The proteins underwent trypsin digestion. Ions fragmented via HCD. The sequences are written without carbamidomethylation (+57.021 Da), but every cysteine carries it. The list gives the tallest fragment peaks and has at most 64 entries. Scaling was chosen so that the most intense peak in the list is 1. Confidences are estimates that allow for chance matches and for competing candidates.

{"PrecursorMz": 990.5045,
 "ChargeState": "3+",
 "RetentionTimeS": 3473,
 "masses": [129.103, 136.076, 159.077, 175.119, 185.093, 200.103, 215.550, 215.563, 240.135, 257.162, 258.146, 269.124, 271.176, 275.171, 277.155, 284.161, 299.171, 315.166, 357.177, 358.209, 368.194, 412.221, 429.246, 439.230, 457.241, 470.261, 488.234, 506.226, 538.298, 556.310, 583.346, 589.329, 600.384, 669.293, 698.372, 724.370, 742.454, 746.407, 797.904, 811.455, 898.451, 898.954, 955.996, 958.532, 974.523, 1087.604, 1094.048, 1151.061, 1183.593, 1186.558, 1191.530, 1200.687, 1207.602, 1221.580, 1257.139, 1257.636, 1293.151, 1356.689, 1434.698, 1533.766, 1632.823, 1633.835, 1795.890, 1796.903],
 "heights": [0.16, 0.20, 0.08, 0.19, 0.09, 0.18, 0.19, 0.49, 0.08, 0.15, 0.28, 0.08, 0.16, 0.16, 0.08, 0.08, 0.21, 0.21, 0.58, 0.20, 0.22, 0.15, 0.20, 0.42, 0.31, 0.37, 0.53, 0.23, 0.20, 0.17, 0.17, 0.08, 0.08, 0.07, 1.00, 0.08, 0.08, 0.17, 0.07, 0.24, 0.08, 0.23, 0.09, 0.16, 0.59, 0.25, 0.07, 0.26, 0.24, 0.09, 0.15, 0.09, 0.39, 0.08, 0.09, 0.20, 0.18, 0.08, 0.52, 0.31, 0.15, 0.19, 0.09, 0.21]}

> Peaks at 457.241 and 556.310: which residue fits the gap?
A gap of 99.069 fits valine (V), residue mass 99.068.

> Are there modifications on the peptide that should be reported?
No, none.

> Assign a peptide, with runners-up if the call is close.
TGVGAAVIDNYLYVVGGHSGSSYLNTVQK - 99%

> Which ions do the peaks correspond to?
129.103 y1-H2O | 136.076 immonium Y | 159.077 b2 | 200.103 internal GAA | 240.135 b3-H2O | 257.162 y2-H2O | 258.146 b3 | 275.171 y2 | 299.171 internal VGAA | 315.166 b4 | 368.194 b5-H2O | 429.246 a6 | 439.230 b6-H2O | 457.241 b6 | 506.226 internal IDNY | 538.298 b7-H2O | 556.310 b7 | 589.329 y5 | 1151.061 y21 2+ | 1183.593 y11 | 1207.602 y22 2+ | 1257.139 y23 2+ | 1257.636 y23 2+ isotope | 1356.689 y26 2+ | 1434.698 y14 | 1533.766 y15 | 1632.823 y16 | 1633.835 y16 isotope | 1795.890 y17